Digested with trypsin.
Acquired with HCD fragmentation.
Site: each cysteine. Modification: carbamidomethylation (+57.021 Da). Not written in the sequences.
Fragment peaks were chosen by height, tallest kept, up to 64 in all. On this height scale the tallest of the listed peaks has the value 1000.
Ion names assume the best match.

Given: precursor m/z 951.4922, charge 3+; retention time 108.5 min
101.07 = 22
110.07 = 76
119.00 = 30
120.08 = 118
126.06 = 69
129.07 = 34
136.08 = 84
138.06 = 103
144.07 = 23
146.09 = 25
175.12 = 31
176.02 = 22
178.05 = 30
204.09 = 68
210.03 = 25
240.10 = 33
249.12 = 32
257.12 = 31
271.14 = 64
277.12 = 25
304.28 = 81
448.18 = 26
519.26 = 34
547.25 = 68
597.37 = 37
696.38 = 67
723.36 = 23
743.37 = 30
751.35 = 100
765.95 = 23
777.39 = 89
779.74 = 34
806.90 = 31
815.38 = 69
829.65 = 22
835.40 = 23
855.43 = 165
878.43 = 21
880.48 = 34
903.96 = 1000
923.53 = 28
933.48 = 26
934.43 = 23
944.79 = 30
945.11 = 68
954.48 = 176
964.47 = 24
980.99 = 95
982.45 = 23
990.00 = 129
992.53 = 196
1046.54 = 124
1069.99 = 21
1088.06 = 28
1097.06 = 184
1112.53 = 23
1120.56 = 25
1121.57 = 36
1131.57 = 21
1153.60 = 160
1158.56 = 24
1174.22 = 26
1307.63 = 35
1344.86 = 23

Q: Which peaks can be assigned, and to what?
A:
175.12 → y1
696.38 → y6
992.53 → y10
1121.57 → y11
806.90 → y15^2
855.43 → y16^2
903.96 → y17^2
954.48 → y18^2
990.00 → y19^2
1097.06 → y21^2
1153.60 → y22^2
277.12 → b2
448.18 → b4
547.25 → b5
1046.54 → b10
980.99 → y19-H2O^2
1088.06 → y21-H2O^2
743.37 → b7-H2O
249.12 → a2
519.26 → a5
129.07 → internal GA
257.12 → internal QQ
271.14 → internal NGV
101.07 → immonium Q
110.07 → immonium H
120.08 → immonium F

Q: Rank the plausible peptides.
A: FENGVLTLATPPPHAWEPGAAPAQQPR [confident, 99%]

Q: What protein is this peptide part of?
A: Zinc finger X-linked protein ZXDA (ZXDA, P98168), residues 176 to 202.

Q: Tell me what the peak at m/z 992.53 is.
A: Assignment for m/z 992.53: y10, i.e. the last 10 residues (PGAAPAQQPR), charge 1+.

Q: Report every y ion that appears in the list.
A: y1, y6, y10, y11, y15, y16, y17, y18, y19, y21 and y22.

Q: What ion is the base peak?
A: mz=903.96; ion=y17^2; description=the last 17 residues (PPPHAWEPGAAPAQQPR), charge 2+